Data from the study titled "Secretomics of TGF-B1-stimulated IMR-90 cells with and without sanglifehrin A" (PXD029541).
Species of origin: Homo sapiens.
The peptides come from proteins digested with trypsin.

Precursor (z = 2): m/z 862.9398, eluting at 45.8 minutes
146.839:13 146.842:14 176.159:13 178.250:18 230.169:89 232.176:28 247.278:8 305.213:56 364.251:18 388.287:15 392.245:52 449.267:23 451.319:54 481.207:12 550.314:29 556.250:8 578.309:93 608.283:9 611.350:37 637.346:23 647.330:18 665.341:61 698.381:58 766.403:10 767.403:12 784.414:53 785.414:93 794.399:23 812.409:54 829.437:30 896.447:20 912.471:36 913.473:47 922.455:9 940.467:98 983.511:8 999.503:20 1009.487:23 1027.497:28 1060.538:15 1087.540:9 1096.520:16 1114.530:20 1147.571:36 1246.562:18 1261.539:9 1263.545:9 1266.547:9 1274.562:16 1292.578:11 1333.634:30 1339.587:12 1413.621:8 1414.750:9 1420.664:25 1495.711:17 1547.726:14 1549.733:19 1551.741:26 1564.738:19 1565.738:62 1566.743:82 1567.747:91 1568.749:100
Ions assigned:
ion	m/z
y1	451.319
y2	611.350
y3	698.381
y4	785.414
y5	913.473
y6	1060.538
y7	1147.571
y9	1333.634
b1	392.245
b2	449.267
b3	578.309
b4	665.341
b5	812.409
b6	940.467
b7	1027.497
b8	1114.530
b9	1274.562
y4-H2O	767.403
y5-NH3	896.447
b4-H2O	647.330
b5-H2O	794.399
b6-H2O	922.455
b7-H2O	1009.487
b8-H2O	1096.520
a1	364.251
a3	550.314
a4	637.346
a5	784.414
a6	912.471
a7	999.503
a9	1246.562
tag ion	305.213
Best hit: [+304.2071]-SGESFQSSC[+57.0215]K[+304.2071]
Match confidence: near certain, 99%
Modifications: a TMTpro tag on the N-terminus, carbamidomethylation on C9 and a TMTpro tag on K10 | Formula: C60[13C]14H119N15[15N]4O25S | Matched intensity: 60% | Bond coverage: 9 of 9 | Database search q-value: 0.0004 | Source protein: CCN family member 2 (CCN2, P29279) | Location: 112-121 | Organism: Homo sapiens